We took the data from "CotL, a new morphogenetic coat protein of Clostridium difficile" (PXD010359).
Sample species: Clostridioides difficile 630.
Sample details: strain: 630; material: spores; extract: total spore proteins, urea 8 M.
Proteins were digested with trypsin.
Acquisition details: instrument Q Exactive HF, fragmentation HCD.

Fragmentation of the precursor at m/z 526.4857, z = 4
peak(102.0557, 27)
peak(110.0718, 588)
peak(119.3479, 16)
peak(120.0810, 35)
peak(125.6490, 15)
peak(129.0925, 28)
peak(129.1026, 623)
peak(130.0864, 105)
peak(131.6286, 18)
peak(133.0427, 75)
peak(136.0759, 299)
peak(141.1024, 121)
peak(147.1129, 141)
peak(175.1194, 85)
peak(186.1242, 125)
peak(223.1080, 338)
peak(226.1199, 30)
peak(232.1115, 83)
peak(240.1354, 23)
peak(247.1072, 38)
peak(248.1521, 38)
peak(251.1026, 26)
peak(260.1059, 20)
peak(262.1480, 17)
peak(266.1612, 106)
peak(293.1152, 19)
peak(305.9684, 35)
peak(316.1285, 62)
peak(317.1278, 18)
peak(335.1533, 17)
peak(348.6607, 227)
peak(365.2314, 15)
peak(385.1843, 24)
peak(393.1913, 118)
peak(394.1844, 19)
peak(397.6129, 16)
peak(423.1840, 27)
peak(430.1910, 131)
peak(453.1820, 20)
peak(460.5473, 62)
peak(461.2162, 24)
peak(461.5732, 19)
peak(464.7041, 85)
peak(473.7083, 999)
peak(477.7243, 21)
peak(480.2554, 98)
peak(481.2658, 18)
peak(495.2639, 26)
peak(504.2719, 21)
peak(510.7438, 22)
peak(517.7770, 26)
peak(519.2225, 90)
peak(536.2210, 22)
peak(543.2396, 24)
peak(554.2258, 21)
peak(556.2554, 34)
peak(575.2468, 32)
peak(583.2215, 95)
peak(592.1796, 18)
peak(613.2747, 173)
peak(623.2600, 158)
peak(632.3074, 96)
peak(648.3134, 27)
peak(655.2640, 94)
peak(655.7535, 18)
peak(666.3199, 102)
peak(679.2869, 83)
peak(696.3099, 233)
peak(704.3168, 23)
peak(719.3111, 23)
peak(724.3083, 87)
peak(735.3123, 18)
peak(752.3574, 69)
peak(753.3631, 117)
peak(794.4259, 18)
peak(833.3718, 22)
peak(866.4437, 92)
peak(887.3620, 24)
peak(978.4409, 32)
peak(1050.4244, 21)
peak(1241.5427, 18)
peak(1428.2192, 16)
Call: HKVDADKC(cam)VGC(cam)HLC(cam)M(ox)EK - confident
Modified residues: carbamidomethylation on C8, carbamidomethylation on C11, carbamidomethylation on C14 and oxidation on M15; Chemical formula: C84H139N27O28S4; Calculated mass: 2101.9166 Da; Error: -1.4 ppm; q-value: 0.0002; Species: Clostridioides difficile; Neutral mass: 2101.914 Da; Stretches of unproven order: H1-K2, A5-D6, G10-C11, M15-E16
Fragment matches: 102.0557 is E immonium, 110.0718 is H immonium, 129.1026 is y1-H2O, 130.0864 is y1-NH3, 133.0427 is C(cam) immonium, 147.1129 is y1, 248.1521 is b2-H2O, 266.1612 is b2, 317.1278 is C(cam)VG internal, 348.6607 is y5²⁺, 365.2314 is b3, 423.1840 is y3, 430.1910 is DADK internal, 477.7243 is b8²⁺, 480.2554 is b4, 519.2225 is y4-CH4SO, 575.2468 is y9²⁺, 583.2215 is y4, 623.2600 is y10-CH4SO²⁺, 632.3074 is y5-CH4SO, 648.3134 is b6-H2O, 655.2640 is y10²⁺, 666.3199 is b6, 679.2869 is y5-NH3, 696.3099 is y5, 704.3168 is b12²⁺, 719.3111 is y11²⁺, 752.3574 is b13-NH3²⁺, 794.4259 is b7, 833.3718 is y6, 1050.4244 is y8